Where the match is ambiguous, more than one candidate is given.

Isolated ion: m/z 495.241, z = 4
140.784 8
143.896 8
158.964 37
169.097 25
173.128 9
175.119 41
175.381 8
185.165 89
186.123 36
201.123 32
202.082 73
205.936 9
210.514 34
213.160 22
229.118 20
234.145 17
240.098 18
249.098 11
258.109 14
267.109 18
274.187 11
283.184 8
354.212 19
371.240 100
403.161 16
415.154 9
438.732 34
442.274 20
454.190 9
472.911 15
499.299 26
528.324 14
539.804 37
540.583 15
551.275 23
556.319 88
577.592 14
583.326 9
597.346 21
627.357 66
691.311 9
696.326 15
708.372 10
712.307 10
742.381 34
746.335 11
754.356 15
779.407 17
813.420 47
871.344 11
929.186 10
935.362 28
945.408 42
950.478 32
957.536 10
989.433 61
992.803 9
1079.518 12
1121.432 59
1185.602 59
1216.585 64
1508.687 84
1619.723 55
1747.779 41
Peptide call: IVEQYEHEHAN[+0.9840]AGGAPVR
Chance of being right: 99%
Mods: deamidation on N11
Molecular formula: C85H128N26O29
Calculated mass: 1976.9341 Da
Backbone bonds with an ion: 14 of 17
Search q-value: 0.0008
Species: Candidatus Nitrosocaldus
Residues the ladder does not order: I1-V2, E3-Q4, Y5-E6
Peak labels: 169.097 internal AP, 175.119 y1, 185.165 a2, 186.123 y3^2+, 201.123 internal VE-CO, 213.160 b2, 229.118 internal VE, 240.098 internal EQ-H2O, 249.098 internal EH-H2O, 258.109 internal EQ, 267.109 internal EH, 274.187 y2, 354.212 y3-NH3, 371.240 y3, 442.274 y4, 499.299 y5, 556.319 y6, 627.357 y7, 742.381 y8, 746.335 y14-NH3^2+, 813.420 y9, 950.478 y10, 1079.518 y11, 1216.585 y12, 1508.687 y14, 1619.723 y15-NH3, 1747.779 y16-H2O

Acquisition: Sample: Candidatus Nitrosocaldus cavascurensis. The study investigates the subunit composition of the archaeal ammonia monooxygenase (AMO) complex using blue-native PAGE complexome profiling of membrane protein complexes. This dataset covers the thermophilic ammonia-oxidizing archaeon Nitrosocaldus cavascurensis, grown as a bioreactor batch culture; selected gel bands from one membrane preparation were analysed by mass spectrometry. The sample: material: cell membrane fraction; medium: freshwater medium with 1 mM ammonium chloride and 1 mM pyruvate; setting: bioreactor batch culture at 68 °C, pH 7.0; extract: n-dodecyl-beta-D-maltoside solubilized membrane proteins, blue-native PAGE gel bands. The protease used was trypsin. Instrument | Q Exactive HF. Multiply charged fragments may be listed at their singly charged m/z, since the data were charge-deconvoluted.